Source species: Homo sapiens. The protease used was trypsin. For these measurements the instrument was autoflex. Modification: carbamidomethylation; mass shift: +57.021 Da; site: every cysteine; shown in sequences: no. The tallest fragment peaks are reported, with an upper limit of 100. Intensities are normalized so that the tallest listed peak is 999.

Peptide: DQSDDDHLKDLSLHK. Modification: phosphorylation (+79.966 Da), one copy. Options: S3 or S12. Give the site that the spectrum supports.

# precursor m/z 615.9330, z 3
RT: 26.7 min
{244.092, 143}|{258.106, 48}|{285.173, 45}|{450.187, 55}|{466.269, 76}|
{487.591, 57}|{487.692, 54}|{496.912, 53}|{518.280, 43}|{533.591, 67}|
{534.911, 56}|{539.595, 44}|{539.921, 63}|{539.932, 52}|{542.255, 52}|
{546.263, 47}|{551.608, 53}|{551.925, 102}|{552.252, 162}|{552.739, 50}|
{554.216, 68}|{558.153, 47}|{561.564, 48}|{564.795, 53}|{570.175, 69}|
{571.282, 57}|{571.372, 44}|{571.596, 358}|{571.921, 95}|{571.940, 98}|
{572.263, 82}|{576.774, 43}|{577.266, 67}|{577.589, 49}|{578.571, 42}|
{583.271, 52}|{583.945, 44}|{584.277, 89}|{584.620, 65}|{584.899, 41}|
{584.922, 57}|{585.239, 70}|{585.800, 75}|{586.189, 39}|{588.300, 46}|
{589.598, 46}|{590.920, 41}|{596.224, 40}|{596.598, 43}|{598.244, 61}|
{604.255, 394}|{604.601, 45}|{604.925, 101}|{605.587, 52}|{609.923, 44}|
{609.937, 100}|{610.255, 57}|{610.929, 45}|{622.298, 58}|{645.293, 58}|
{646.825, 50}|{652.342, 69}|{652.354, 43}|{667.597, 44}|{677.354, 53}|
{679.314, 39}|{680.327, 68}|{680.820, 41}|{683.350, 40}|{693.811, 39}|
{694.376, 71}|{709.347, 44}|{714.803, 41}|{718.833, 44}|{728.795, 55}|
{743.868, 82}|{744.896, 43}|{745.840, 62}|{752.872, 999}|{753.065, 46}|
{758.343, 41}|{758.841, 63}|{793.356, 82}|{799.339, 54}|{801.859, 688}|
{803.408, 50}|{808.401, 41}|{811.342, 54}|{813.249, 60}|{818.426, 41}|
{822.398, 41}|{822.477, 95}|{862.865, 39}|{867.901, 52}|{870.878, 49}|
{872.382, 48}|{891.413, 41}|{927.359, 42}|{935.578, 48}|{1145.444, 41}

The peptide is DQSDDDHLKDLS(+79.97)LHK, with the modification on S12. The evidence from b10++ at 585.239, y9++ at 585.800 and y12++ at 758.343 fits S12 and not S3.

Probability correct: 99%
Peak labels:
244.092 b2
466.269 y4-H3PO4
534.911 y13+++
583.271 precursor-H3PO4+++
585.239 b10++
585.800 y9++
609.937 precursor-H2O+++
610.255 precursor-NH3+++
694.376 y6-H3PO4
709.347 y12-H3PO4++
752.872 y13-H3PO4++
758.343 y12++
758.841 y12++ isotope
793.356 y13-NH3++
801.859 y13++
822.477 y7-H3PO4